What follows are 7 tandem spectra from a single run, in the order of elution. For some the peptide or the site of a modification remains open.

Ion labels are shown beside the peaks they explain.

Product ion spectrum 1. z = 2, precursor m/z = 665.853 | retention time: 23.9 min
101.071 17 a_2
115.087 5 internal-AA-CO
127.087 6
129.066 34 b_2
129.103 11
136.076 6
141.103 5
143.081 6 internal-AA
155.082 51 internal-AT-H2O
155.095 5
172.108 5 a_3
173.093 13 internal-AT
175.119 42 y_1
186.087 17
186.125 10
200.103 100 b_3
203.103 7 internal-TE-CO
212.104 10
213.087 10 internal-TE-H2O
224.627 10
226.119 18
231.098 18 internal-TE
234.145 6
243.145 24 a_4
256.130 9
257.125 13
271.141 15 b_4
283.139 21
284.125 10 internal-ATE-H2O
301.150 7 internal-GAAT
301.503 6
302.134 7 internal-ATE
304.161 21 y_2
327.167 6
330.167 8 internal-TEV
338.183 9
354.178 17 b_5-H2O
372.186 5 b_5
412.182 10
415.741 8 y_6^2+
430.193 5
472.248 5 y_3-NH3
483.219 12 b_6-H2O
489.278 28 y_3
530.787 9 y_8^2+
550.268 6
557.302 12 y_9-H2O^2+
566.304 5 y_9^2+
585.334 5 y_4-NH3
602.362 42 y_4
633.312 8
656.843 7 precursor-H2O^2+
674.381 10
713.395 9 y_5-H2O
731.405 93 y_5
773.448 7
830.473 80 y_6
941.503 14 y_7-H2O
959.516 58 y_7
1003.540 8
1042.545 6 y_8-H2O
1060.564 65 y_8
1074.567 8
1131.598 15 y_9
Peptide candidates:
#1 AGAATEVELK[Carbamidomethyl]ER (75%)

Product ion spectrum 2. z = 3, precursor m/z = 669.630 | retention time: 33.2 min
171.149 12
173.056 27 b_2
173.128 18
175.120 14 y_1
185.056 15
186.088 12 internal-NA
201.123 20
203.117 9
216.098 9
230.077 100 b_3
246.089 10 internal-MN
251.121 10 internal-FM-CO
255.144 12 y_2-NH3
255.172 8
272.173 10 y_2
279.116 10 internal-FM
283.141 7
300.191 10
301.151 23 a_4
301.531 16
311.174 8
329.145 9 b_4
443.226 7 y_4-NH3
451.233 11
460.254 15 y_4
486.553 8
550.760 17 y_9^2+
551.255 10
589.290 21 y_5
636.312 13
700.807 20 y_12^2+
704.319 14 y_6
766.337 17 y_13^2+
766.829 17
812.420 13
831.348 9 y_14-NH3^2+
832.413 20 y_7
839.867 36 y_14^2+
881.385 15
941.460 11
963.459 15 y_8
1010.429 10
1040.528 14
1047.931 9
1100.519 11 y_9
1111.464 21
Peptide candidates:
#1 DGGVFMNADHMKDQ[Deamidated]STPR (98%)

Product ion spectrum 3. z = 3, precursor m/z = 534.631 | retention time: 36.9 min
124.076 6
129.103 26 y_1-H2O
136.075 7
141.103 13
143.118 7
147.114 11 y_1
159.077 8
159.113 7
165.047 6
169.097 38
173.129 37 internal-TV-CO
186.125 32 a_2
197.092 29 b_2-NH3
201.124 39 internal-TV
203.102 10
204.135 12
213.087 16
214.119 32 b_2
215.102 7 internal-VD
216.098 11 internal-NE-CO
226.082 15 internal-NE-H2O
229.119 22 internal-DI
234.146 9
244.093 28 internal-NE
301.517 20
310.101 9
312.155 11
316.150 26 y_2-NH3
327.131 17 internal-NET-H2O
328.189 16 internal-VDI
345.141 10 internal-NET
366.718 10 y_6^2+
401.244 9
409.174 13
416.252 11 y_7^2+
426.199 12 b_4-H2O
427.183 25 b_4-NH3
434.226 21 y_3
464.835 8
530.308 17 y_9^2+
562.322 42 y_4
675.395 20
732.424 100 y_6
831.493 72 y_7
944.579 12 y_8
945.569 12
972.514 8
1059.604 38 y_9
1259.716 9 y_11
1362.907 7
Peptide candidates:
#1 VNETVDIVGIKTE[Carbamidomethyl]K (45%)
#2 VNETVDIVGIKTEK[Carbamidomethyl] (25%)

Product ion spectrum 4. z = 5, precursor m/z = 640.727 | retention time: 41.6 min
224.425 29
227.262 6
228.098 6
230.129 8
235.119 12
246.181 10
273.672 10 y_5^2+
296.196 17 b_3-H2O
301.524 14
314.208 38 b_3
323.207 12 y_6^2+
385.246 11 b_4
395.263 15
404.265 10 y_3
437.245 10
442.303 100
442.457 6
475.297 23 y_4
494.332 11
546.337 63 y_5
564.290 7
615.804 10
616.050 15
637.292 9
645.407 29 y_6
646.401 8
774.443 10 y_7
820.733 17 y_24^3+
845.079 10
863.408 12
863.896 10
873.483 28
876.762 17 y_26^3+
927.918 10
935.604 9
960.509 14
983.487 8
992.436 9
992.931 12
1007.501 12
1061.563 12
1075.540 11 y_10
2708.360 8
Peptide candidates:
#1 SIIAWPAPHAQNTEAAHGSALGDEEVAATKR as its M+1 isotope (80%)
#2 SIIAWPAPHAQNTEAAHGSALGEDEVAATKR as its M+1 isotope (5%)

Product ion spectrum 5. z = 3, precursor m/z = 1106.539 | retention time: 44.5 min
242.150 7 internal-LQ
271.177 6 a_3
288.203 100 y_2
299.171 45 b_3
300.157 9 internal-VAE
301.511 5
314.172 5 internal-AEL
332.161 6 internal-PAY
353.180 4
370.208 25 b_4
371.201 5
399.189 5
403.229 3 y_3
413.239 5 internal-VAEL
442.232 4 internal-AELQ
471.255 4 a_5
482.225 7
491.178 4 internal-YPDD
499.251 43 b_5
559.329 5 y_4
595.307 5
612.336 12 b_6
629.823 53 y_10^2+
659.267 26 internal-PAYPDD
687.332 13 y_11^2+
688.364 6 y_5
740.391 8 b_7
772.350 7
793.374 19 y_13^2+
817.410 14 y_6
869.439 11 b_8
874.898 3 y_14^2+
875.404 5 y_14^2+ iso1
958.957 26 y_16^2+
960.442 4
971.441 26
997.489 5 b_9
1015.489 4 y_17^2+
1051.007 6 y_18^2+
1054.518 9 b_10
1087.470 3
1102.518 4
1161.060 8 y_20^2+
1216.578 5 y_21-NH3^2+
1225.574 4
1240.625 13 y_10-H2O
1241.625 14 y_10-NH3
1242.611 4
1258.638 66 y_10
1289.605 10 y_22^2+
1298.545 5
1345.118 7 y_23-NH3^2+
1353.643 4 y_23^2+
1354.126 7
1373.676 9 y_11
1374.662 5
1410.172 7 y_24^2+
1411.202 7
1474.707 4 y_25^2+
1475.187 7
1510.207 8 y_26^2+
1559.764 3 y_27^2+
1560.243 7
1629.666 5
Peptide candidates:
#1 [Carbamidomethyl]-AAVAELQEQGYALPAYPDDPKTDEERDIR (75%)

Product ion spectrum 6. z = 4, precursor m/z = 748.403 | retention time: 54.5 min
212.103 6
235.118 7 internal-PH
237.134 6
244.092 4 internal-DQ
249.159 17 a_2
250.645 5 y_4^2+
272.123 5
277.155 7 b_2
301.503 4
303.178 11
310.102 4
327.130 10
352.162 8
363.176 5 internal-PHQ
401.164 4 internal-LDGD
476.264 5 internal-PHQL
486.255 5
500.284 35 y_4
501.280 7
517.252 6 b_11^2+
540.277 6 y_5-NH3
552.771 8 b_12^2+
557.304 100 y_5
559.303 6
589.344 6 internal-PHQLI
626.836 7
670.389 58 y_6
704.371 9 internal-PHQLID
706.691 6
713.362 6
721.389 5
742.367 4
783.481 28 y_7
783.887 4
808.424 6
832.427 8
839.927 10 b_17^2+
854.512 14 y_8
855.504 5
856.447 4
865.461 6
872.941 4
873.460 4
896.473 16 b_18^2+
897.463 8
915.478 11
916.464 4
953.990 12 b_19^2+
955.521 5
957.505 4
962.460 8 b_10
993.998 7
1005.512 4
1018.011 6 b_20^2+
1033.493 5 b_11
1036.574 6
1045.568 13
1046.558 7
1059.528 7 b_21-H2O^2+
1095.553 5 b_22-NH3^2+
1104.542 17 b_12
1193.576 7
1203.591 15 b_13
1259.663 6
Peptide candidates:
#1 YLDGDKAGAAAAVPHQLIDQTALLGPVER as its M+1 isotope (99%)

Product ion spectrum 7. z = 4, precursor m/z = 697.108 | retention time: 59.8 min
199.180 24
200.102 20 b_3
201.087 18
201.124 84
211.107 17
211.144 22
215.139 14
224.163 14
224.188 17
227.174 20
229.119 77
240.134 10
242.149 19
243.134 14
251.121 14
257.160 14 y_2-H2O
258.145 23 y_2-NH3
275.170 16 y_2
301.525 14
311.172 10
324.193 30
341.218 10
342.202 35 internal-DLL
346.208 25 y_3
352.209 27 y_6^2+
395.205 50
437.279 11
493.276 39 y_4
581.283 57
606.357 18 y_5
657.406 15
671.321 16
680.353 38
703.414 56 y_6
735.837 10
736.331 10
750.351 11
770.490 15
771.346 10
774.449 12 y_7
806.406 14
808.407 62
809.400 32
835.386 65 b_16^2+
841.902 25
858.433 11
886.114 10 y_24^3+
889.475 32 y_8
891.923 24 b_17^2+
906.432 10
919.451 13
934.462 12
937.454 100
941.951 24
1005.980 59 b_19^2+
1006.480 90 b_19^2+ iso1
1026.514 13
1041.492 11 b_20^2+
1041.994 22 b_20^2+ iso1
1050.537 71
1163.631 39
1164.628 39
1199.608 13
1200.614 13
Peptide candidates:
#1 GAAEALMEADRDRPADLLDAPLFAQK as its M+1 isotope (90%)

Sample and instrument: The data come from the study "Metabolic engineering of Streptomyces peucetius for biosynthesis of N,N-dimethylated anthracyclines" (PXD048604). Derived from Streptomyces peucetius subsp. caesius. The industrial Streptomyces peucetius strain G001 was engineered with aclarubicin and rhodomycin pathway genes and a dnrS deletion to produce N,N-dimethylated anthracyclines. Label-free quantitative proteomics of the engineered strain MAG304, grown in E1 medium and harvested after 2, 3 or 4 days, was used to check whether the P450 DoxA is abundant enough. The proteins underwent trypsin digestion. MS instrument: Q Exactive HF | fragmentation: HCD.